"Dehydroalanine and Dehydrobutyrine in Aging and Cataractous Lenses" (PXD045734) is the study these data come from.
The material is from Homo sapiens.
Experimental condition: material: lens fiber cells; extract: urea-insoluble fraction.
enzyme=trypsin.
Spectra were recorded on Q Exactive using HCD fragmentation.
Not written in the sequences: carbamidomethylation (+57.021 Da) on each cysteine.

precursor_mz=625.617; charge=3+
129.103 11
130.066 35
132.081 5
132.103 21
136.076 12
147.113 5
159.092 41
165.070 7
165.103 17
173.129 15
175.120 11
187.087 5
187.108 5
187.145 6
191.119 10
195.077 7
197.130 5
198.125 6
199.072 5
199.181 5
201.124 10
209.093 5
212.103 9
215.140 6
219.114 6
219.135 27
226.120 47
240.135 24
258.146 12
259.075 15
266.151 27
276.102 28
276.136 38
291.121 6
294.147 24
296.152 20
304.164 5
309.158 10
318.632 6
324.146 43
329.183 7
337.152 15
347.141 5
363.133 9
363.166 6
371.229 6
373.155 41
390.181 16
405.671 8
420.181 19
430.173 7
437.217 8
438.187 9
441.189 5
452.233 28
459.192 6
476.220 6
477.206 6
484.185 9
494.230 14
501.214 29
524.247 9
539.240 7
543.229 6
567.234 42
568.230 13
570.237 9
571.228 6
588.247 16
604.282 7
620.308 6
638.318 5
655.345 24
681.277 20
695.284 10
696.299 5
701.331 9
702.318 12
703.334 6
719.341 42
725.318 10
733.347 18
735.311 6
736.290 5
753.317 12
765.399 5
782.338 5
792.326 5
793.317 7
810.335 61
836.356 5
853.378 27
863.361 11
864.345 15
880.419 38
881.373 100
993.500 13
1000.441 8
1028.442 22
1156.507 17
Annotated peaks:
132.10 → y1 +L
219.14 → y2 +S
494.23 → y4 +M(+15.99)Q
719.34 → y6 +PQ
324.15 → b2 +HW
438.19 → b3 +N
567.23 → b4 +E
753.32 → b5 +W
810.34 → b6 +G
405.67 → b6^2
881.37 → b7 +A
441.19 → b7^2
1028.44 → b8 +F
1156.51 → b9 +Q
201.12 → y2-H2O
329.18 → y3-H2O
476.22 → y4-H2O
477.21 → y4-NH3
604.28 → y5-H2O
655.35 → y6-CH4SO
701.33 → y6-H2O
702.32 → y6-NH3
420.18 → b3-H2O
736.29 → b5-NH3
792.33 → b6-H2O
863.36 → b7-H2O
864.35 → b7-NH3
570.24 → b9-NH3^2
296.15 → a2
539.24 → a4
725.32 → a5
782.34 → a6
853.38 → a7
1000.44 → a8
191.12 → int AF-CO
198.13 → int QP-CO
219.11 → int AF
226.12 → int QP
276.10 → int QM(+15.99)
276.14 → int FQ
363.13 → int M(+15.99)QS
373.16 → int EWG
430.17 → int WNE
501.21 → int QPQM(+15.99)
588.25 → int PQM(+15.99)QS
159.09 → imm. W
Ranked matches:
#1 HWNEWGAFQPQM(+15.99)QSL (0.99)
Elemental formula: C85H115N23O24S; Theoretical neutral mass: 1873.8206 Da; Cleavages seen: 11 of 14; Neutral mass: 1873.829 Da; Order not fixed by the main ion series: H1-W2, P10-Q11, M12-Q13